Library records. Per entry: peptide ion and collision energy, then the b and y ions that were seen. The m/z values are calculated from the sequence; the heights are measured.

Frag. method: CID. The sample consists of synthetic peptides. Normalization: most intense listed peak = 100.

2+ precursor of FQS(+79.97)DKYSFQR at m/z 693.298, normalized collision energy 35
276.1343	10	b2
303.1775	4	y2
343.6309	1	b5²⁺
414.7218	10	y6²⁺
425.1626	2	b6²⁺
443.1326	4	b3
450.2459	100	y3
468.6786	2	b7²⁺
472.2352	3	y7²⁺
537.2780	20	y4
542.2128	10	b8²⁺
555.7344	13	y8²⁺
558.1595	7	b4
606.2421	2	b9²⁺
619.7637	4	y9²⁺
686.2545	1	b5
700.3413	19	y5
828.4363	14	y6
849.3179	3	b6
936.3499	1	b7
943.4632	15	y7
1083.4183	3	b8
1110.4615	8	y8
1211.4769	3	b9

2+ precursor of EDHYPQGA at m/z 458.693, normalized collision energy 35
147.0764	47	y2
275.1350	5	y3
321.6295	12	b5²⁺
336.6586	2	y6²⁺
372.1878	26	y4
382.1357	19	b3
385.6588	44	b6²⁺
394.1721	9	y7²⁺
414.1696	51	b7²⁺
535.2511	7	y5
545.1990	22	b4
642.2518	9	b5
672.3100	2	y6
770.3104	100	b6
787.3369	1	y7
827.3318	5	b7

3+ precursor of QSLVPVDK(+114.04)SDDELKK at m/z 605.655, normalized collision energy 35
517.3344	2	y4
538.7828	9	y8²⁺
596.2962	2	y9²⁺
632.3614	3	y5
694.3568	100	y11²⁺
743.8910	4	y12²⁺
747.3883	1	y6
800.4330	4	y13²⁺
834.4203	4	y7
843.9490	2	y14²⁺